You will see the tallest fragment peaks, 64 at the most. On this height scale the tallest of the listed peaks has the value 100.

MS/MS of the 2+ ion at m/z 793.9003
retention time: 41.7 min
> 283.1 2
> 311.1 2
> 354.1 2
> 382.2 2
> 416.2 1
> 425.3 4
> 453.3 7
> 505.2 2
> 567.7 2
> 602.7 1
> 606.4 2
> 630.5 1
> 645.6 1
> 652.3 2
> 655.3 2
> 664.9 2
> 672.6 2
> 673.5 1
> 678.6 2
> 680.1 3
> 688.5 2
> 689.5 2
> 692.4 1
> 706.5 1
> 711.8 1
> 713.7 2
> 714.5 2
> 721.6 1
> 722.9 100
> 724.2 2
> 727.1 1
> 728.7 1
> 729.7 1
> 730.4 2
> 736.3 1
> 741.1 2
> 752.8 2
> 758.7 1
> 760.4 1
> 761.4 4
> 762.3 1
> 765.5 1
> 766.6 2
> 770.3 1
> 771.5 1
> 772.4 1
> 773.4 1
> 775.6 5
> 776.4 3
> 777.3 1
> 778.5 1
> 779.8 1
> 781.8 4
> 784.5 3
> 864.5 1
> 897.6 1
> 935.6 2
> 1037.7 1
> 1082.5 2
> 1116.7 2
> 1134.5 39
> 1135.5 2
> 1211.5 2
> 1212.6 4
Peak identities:
505.2 y4
652.3 y5
1134.5 y10
722.9 y14 2+
453.3 b6
425.3 a6
1135.5 y10 isotope
Candidate: AAPGGVPSQVAFSQDR
Match confidence: 99%
Modifications: none
Calculated monoisotopic mass: 1585.7849 Da
Share of listed intensity explained: 61%
Cleavages seen: 4 of 15
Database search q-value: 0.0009
Order not fixed by the main ion series: P3-V6, P7-A11, S13-R16

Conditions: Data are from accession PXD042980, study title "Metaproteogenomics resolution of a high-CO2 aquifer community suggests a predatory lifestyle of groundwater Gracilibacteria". Protein cleavage by trypsin. Mass spectrometer LTQ Orbitrap Elite, fragmentation CID. Expect fragment mass errors of up to 0.5 m/z.